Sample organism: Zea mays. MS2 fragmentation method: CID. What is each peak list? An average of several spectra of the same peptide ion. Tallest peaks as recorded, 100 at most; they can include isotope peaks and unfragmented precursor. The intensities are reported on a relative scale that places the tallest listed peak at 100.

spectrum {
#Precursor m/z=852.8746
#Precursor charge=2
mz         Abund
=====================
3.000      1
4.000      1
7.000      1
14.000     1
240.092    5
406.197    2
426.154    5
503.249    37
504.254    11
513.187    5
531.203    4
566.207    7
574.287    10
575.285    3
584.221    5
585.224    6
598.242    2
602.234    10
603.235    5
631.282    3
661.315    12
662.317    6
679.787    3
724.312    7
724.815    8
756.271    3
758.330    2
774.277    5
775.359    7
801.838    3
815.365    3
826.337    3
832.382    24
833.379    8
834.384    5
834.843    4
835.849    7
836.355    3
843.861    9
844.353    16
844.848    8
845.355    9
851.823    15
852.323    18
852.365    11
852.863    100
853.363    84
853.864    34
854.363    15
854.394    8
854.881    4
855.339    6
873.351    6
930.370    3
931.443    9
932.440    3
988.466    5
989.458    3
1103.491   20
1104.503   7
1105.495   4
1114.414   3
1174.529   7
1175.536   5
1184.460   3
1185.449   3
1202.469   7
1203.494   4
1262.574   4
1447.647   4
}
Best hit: EQADSAN(deam)GVGNSAPSGSR 0.99
Theoretical neutral mass: 1703.7347 Da
Identified fragments: y4 (406.20), y5 (503.25), y6 (574.29), y7 (661.32), y8 (775.36), y9 (832.38), y10 (931.44), y11 (988.47), y12 (1103.49), y13 (1174.53), y14++ (631.28), y16++ (724.31), b5 (531.20), b6 (602.23), b8 (774.28), b9 (873.35), b10 (930.37), b13 (1202.47), y8-NH3 (758.33), y15-H2O++ (679.79), b2-H2O (240.09), b4-H2O (426.15), b5-H2O (513.19), b6-H2O (584.22), b8-H2O (756.27), b9-H2O (855.34), b12-NH3 (1114.41), b13-H2O (1184.46), b13-NH3 (1185.45), a9 (845.36), prec-H2O++ (843.86), prec-NH3++ (844.35), prec++ (852.86), y5 isotope (504.25), y6 isotope (575.29), b6 isotope (603.24), y7 isotope (662.32), y16++ isotope (724.82), y9 isotope (833.38), y9 2nd isotope (834.38), prec-NH3++ isotope (844.85), prec++ isotope (853.36), prec++ 2nd isotope (853.86), prec++ 3rd isotope (854.36), y10 isotope (932.44), y11 isotope (989.46), y12 isotope (1104.50), y12 2nd isotope (1105.50), y13 isotope (1175.54)